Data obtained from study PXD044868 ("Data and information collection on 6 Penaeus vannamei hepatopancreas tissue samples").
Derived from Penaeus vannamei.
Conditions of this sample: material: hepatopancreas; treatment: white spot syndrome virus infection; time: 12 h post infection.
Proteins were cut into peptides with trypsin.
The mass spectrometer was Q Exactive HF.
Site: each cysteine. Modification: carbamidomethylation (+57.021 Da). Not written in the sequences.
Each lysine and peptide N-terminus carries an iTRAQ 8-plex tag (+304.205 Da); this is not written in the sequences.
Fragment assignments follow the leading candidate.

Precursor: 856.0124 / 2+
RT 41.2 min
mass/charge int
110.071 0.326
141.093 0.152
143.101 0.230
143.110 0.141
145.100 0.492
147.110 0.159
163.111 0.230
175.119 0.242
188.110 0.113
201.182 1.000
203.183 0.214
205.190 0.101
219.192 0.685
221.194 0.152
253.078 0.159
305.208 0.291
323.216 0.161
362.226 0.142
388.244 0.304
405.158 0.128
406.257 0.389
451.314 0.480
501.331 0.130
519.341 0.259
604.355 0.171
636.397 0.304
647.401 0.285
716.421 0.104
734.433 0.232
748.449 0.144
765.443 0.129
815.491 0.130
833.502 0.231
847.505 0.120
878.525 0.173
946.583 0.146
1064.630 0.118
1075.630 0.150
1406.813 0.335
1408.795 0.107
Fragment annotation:
y_1	451.314
y_3	636.397
y_4	765.443
y_5	878.525
y_7	1064.630
b_1	406.257
b_2	519.341
b_3	647.401
b_4	734.433
b_5	833.502
b_6	946.583
b_7	1075.630
b_2-H2O	501.331
b_4-H2O	716.421
b_5-H2O	815.491
prec-NH3++	847.505
Possible peptides:
#1 TIQSVLEGQK (confidence 99%)
Modifications: only the fixed ones | Molecular formula: C61[13C]14H131N19[15N]2O23 | Theoretical neutral mass: 1710.0137 Da | Share of listed intensity explained: 35% | Cleavages seen: 8 of 9 | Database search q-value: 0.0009 | Source protein: Putative myosin heavy chain, non-muscle-like (C7M84_023302, A0A3R7MQU7) | Residues whose order the peaks leave open: G8-Q9